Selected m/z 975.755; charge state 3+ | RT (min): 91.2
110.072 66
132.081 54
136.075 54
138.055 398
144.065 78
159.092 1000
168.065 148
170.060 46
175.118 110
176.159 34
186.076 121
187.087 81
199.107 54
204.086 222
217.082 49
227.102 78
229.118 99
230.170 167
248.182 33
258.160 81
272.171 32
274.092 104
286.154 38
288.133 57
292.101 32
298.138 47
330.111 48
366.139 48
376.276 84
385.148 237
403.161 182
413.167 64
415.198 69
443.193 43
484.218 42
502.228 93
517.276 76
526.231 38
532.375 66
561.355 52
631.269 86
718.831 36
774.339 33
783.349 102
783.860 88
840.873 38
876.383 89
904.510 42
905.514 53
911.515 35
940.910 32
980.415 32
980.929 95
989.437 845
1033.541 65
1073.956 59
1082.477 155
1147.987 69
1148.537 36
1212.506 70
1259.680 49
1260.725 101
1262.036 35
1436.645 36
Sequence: DTWVEMWPEADEC[Carbamidomethyl]QDEENEK[TMT6plex]R
Posterior probability: 99%
Modified residues: carbamidomethylation on C13 and a TMT 6/10/11-plex tag on K20 | Formula: C120[13C]4H182N31[15N]O46S2 | Monoisotopic mass: 2924.2432 Da | Bonds covered: 15 of 20 | Source protein: Complement C3 (C3, A0A8C0NYP3) | Species: Canis lupus | Stretches of unproven order: D1-T2, C13-D15, E17-E19
Ions assigned: 159.092 -> W immonium, 175.118 -> y1, 199.107 -> int. PE-CO, 217.082 -> b2, 227.102 -> int. PE, 229.118 -> int. VE, 230.170 -> intact tag, 258.160 -> int. WV-CO, 286.154 -> int. WV, 288.133 -> int. TW, 298.138 -> int. PEA, 385.148 -> b3-H2O, 403.161 -> b3, 413.167 -> int. PEAD, 415.198 -> int. WVE, 484.218 -> b4-H2O, 502.228 -> b4, 517.276 -> y6^2, 532.375 -> y2, 631.269 -> b5, 718.831 -> y9^2, 774.339 -> y10-H2O^2, 783.349 -> y10^2, 840.873 -> y11^2, 876.383 -> y12^2, 904.510 -> y5, 940.910 -> y13^2, 980.415 -> y14-H2O^2, 980.929 -> y14-NH3^2, 989.437 -> y14^2, 1033.541 -> y6, 1073.956 -> y15-NH3^2, 1082.477 -> y15^2, 1147.987 -> y16^2, 1212.506 -> y17^2, 1262.036 -> y18^2, 1436.645 -> y9

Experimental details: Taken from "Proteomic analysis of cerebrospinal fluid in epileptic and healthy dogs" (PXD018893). Taxonomy: Canis lupus familiaris. Sample conditions: material: cerebrospinal fluid. enzyme=trypsin. Instrument: Q Exactive Plus.